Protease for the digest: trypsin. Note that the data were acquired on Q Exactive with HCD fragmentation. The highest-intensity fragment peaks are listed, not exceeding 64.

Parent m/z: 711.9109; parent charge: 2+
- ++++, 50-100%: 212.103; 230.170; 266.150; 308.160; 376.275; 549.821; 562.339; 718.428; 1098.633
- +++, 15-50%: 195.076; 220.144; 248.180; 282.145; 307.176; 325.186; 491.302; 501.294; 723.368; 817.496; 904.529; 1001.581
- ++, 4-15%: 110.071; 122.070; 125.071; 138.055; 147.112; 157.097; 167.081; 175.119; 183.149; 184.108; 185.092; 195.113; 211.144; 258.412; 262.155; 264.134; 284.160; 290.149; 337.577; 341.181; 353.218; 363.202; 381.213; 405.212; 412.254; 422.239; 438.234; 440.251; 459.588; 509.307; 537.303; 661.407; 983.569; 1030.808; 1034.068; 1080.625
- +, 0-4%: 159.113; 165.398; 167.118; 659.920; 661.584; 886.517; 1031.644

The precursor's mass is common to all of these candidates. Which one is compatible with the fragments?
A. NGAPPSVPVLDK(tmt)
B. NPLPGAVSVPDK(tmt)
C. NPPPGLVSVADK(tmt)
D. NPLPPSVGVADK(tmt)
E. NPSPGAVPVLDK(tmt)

Select D (NPLPPSVGVADK(tmt)). Match counts for b and y ions: 2 for A, 9 for B, 6 for C, 14 for D and 3 for E.

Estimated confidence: 99%
Fragment matches:
| m/z | ion |
|---|---|
| 376.275 | y1+ |
| 491.302 | y2+ |
| 562.339 | y3+ |
| 661.407 | y4+ |
| 718.428 | y5+ |
| 817.496 | y6+ |
| 904.529 | y7+ |
| 1001.581 | y8+ |
| 501.294 | y8++ |
| 1098.633 | y9+ |
| 549.821 | y9++ |
| 212.103 | b2+ |
| 325.186 | b3+ |
| 422.239 | b4+ |
| 886.517 | y7-H2O+ |
| 983.569 | y8-H2O+ |
| 1080.625 | y9-H2O+ |
| 195.076 | b2-NH3+ |
| 307.176 | b3-H2O+ |
| 308.160 | b3-NH3+ |
| 405.212 | b4-NH3+ |
| 184.108 | a2+ |
| 157.097 | VG internal |
| 167.081 | PS-H2O internal |
| 167.118 | PP-CO internal |
| 183.149 | PL-CO internal |
| 185.092 | PS internal |
| 195.113 | PP internal |
| 211.144 | PL internal |
| 264.134 | PPS-H2O internal |
| 266.150 | PSV-H2O internal |
| 282.145 | PPS internal |
| 284.160 | PSV internal |
| 341.181 | PSVG internal |
| 381.213 | PPSV internal |
| 438.234 | PPSVG internal |
| 440.251 | PSVGV internal |
| 537.303 | PPSVGV internal |
| 230.170 | intact tag |